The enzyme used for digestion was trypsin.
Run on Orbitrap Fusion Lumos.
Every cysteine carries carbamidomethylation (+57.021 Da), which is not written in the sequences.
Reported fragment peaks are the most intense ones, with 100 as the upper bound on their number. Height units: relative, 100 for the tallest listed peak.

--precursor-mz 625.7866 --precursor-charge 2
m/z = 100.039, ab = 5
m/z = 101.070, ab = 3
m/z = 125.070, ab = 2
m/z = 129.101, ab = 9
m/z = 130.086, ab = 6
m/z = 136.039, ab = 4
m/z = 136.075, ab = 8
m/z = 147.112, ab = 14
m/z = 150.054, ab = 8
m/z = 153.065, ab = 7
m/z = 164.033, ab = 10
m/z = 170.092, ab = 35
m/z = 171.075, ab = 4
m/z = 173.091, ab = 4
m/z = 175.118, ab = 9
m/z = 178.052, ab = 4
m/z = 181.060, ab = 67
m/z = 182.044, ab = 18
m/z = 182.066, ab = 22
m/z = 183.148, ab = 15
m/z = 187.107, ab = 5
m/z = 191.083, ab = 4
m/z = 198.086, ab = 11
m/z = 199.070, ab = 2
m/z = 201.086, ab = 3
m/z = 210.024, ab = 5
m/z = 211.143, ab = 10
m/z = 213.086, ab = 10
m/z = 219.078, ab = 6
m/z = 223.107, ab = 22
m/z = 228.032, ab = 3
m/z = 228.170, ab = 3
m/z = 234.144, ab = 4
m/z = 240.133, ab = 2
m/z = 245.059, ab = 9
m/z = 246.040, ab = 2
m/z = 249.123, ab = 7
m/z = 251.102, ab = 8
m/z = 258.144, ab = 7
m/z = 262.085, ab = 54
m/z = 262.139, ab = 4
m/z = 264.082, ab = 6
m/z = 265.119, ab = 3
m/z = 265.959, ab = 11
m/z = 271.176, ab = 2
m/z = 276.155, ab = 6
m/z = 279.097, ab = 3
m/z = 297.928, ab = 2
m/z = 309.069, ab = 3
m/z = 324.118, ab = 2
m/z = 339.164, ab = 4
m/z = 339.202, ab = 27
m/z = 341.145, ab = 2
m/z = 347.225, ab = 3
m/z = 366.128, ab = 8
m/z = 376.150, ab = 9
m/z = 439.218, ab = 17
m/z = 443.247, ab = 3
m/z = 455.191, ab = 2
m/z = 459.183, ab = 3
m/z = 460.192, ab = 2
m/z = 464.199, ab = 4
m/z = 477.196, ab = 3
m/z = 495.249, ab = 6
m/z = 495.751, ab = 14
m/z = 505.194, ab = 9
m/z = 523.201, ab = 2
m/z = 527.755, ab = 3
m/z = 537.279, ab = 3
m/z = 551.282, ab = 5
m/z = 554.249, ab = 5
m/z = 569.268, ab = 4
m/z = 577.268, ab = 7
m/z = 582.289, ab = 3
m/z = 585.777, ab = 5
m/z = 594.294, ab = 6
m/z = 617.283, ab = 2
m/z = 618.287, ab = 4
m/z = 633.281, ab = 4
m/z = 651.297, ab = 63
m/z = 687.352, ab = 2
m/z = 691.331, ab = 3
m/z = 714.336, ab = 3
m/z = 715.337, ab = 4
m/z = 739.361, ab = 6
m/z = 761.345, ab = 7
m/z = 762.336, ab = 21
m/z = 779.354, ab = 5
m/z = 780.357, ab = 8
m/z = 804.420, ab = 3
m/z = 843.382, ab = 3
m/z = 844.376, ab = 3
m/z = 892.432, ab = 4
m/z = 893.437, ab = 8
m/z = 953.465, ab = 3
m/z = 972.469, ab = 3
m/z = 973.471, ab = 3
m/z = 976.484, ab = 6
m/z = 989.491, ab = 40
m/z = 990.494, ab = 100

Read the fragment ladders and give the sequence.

Precursor record: m/z 625.7866 | charge 2+ | neutral mass 1249.559 Da.

y ions in order from the C-terminus, measured from water plus a proton (19.018):
y1 147.112: +128.094 = K
y2 276.155: +129.043 = E
y3 439.218: +163.063 = Y
y4 554.249: +115.031 = D
y5 651.297: +97.048 = P
y6 779.354: +128.057 = Q
y7 892.432: +113.078 = L/I
y8 989.491: +97.059 = P
Intact peptide (MH+) less the final y ion: 261.07 = a gap that could be C(+57.02) + T, or M(+15.99) + N

Reading, N- to C-terminus: <261.07>PLQPDYEK (unresolved stretches are given as masses). Any L could be I.

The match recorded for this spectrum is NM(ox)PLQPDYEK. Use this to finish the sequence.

The gap of 261.07 is NM(ox), calculated 261.078.
Its calculated mass is 1249.565 Da, and the precursor gives 1249.559.

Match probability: 0.99
Assignments: 101.070 [Q immonium], 129.101 [y1-H2O], 130.086 [y1-NH3], 136.075 [Y immonium], 147.112 [y1], 198.086 [b2-CH4SO], 245.059 [b2-NH3], 258.144 [y2-H2O], 262.085 [b2], 276.155 [y2], 339.202 [PLQ internal], 341.145 [QPD internal], 376.150 [PDY internal], 439.218 [y3], 455.191 [b4-NH3], 495.249 [y8 2+], 505.194 [PDYE internal], 551.282 [PLQPD internal], 554.249 [y4], 633.281 [y5-H2O], 651.297 [y5], 761.345 [y6-H2O], 762.336 [y6-NH3], 779.354 [y6], 892.432 [y7], 972.469 [y8-NH3], 973.471 [y8-NH3 iso1], 989.491 [y8]